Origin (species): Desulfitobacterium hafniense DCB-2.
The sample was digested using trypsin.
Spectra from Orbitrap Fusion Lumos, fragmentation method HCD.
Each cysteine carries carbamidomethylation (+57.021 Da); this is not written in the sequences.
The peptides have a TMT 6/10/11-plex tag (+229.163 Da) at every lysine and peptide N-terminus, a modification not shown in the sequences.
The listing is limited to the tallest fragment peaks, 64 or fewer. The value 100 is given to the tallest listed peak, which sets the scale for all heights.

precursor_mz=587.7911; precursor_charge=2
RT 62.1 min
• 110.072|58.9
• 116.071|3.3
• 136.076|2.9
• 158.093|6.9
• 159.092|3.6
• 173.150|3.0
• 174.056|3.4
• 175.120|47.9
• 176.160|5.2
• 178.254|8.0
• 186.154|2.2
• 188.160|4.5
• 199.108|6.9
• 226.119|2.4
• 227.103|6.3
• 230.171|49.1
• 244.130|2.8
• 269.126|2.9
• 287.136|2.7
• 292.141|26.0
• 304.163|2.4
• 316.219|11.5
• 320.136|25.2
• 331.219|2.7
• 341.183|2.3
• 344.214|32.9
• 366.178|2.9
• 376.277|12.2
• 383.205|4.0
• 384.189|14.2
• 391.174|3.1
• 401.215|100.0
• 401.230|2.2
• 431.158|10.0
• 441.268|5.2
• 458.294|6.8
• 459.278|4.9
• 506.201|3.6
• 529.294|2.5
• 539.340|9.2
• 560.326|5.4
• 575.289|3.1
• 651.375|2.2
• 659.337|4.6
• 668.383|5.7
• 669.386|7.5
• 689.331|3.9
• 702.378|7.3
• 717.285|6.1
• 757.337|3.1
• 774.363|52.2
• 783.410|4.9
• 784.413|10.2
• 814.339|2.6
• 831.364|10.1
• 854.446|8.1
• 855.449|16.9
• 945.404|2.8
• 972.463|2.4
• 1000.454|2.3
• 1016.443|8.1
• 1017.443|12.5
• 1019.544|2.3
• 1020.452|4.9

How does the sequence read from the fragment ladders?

The precursor appears at m/z 587.7911 with charge 2+; its neutral mass is 1173.568 Da.

y ions read from the C-terminal end; the starting point is water plus a proton (19.018):
y1 175.120: +156.102 = R
y2 304.163: +129.043 = E
y3 401.215: +97.052 = P
y(n) 831.364: +430.149 = a gap that this step does not resolve
Interval from the last y ion to the full peptide (MH+): 343.21 = N with the terminal +229.16

b ions, from the N-terminus, starting at a proton (1.007):
b1 344.214: +343.207 = N with the terminal +229.16
b2 441.268: +97.054 = P
b(n) 659.337: +218.069 = perhaps A + M(+15.99), or M + S (order unknown)
b(n) 774.363: +115.026 = D
b(n) 1000.454: +226.091 = perhaps E + P (order unknown)
Whole peptide (MH+, less water) minus the last b ion: 156.11 = R

Sequence with mass gaps: NP(218.069 Da)DPER.

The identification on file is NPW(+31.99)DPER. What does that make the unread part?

218.069 Da is W(+31.99), whose residues add up to 218.069.
Whole peptide: calculated 1173.562 Da, measured 1173.568.

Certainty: 0.90
Annotated peaks: y1-NH3 (158.09); Imm-W (159.09); y1 (175.12); PE-CO internal (199.11); PE internal (227.10); cleaved tag (230.17); y2-NH3 (287.14); y2 (304.16); a1 (316.22); b1 (344.21); y3-H2O (383.21); y3-NH3 (384.19); y3 (401.22); PW(+31.99)D internal (431.16); b2 (441.27); b3 (659.34); y5-NH3 (717.29); b4-NH3 (757.34); b4 (774.36); y6-NH3 (814.34); y6 (831.36); a6 (972.46); b6 (1000.45)